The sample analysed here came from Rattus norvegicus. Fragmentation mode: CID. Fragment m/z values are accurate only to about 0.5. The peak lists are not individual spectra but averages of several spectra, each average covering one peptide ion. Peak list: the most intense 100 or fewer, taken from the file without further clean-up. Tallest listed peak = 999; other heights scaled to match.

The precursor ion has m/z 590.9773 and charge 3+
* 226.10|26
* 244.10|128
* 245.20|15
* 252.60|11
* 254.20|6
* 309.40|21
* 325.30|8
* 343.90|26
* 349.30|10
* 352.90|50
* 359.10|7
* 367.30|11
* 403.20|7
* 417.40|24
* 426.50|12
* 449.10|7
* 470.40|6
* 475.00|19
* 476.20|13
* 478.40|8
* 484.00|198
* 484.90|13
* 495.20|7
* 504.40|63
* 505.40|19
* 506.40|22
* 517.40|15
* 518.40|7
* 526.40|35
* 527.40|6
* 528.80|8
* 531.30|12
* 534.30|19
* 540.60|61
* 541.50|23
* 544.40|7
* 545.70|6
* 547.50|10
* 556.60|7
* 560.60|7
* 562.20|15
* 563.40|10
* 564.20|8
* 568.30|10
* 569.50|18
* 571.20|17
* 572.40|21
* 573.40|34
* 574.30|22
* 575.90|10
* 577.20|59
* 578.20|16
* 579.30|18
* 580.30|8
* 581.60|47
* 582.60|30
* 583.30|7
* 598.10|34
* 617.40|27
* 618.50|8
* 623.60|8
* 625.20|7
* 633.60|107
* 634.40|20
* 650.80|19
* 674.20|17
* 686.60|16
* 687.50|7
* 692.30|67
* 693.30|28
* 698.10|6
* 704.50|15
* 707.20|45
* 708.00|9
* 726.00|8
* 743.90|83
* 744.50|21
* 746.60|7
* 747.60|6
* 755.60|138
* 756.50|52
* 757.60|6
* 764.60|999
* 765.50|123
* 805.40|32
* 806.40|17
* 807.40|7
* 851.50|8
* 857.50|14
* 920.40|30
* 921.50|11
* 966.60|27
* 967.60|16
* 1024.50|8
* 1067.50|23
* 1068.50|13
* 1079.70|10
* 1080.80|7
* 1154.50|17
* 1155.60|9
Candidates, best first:
1) RPIHLSFDIDAFDPK: 0.99
Matched intensity: 63%; From protein: Arginase-2, mitochondrial (Arg2, O08701); Species: Rattus norvegicus
Matched peaks: 764.60 = b13^2+; 484.00 = b8^2+; 755.60 = b13-H2O^2+; 244.10 = y2; 633.60 = b11^2+; 692.30 = y6; 504.40 = b4; 577.20 = y5; 352.90 = b6^2+; 598.10 = b10^2+; 805.40 = y7; 920.40 = y8; 693.30 = y6 isotope; 966.60 = b8; 617.40 = b5; 417.40 = b7-H2O^2+; 1067.50 = y9; 309.40 = b5^2+; 505.40 = b4 isotope; 806.40 = y7 isotope; 578.20 = y5 isotope; 967.60 = b8 isotope; 1068.50 = y9 isotope; 921.50 = y8 isotope; 618.50 = b5 isotope